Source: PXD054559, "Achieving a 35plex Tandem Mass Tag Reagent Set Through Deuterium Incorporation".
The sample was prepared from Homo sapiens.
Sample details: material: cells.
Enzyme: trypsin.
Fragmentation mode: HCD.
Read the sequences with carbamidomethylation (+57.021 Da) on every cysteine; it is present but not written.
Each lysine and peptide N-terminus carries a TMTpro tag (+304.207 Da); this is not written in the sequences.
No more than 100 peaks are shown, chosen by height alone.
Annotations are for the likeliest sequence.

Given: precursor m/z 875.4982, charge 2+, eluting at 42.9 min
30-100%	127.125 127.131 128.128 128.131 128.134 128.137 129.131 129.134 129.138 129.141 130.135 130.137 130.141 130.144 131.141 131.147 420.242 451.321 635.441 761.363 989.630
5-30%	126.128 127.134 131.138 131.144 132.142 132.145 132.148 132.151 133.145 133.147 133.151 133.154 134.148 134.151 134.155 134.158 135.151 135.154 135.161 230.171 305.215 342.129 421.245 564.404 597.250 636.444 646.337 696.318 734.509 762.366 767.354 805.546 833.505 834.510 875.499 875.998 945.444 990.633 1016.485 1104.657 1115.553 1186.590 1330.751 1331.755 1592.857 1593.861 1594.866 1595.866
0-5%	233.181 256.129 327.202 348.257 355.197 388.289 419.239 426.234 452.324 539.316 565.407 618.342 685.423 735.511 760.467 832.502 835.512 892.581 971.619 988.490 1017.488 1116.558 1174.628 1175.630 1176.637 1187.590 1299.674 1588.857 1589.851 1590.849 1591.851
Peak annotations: 420.242 (b1), 761.363 (b4), 989.630 (y7), 130.141 (reporter), 130.144 (reporter), 129.131 (reporter), 129.138 (reporter), 130.135 (reporter), 127.125 (reporter), 127.131 (reporter), 451.321 (y1), 128.134 (reporter), 635.441 (y3), 130.137 (reporter), 129.141 (reporter), 128.128 (reporter), 131.141 (reporter), 131.147 (reporter), 128.137 (reporter), 128.131 (reporter), 129.134 (reporter), 126.128 (reporter), 875.499 (precursor++), 135.151 (reporter), 564.404 (y2), 990.633 (y7 M+1), 1330.751 (y10), 127.134 (reporter), 762.366 (b4 M+1), 134.148 (reporter), 132.148 (reporter), 133.145 (reporter), 875.998 (precursor++ M+1), 132.142 (reporter), 134.155 (reporter), 1331.755 (y10 M+1), 734.509 (y4), 132.145 (reporter), 133.151 (reporter), 131.144 (reporter), 133.154 (reporter), 134.151 (reporter), 135.161 (reporter), 133.147 (reporter), 1016.485 (b7), 132.151 (reporter), 1115.553 (b8), 646.337 (b3), 305.215 (tag ion), 421.245 (b1 M+1), 131.138 (reporter), 1186.590 (b9), 342.129 (internal PED), 134.158 (reporter), 805.546 (y5), 135.154 (reporter), 636.444 (y3 M+1), 945.444 (b6), 1104.657 (y8), 597.250 (internal PEDPSA), 426.234 (internal PSAVA), 355.197 (internal PSAV), 452.324 (y1 M+1), 1017.488 (b7 M+1), 256.129 (internal PSA), 565.407 (y2 M+1), 1187.590 (b9 M+1), 1116.558 (b8 M+1), 1299.674 (b10), 971.619 (y7-H2O), 892.581 (y6), 735.511 (y4 M+1), 618.342 (a3), 539.316 (internal PSAVAL), 988.490 (a7)
Possible identities:
1. DPEDPSAVALK (high, 99%)
Error: +0.7 ppm; Explained intensity: 92%; Bond coverage: 9 of 10; Protein: Phosphatidylinositol 4-kinase beta (PI4KB, Q9UBF8); Residues: 524-534; Protein's organism: Homo sapiens; Precursor neutral mass: 1748.982 Da; Stretches of unproven order: P2-E3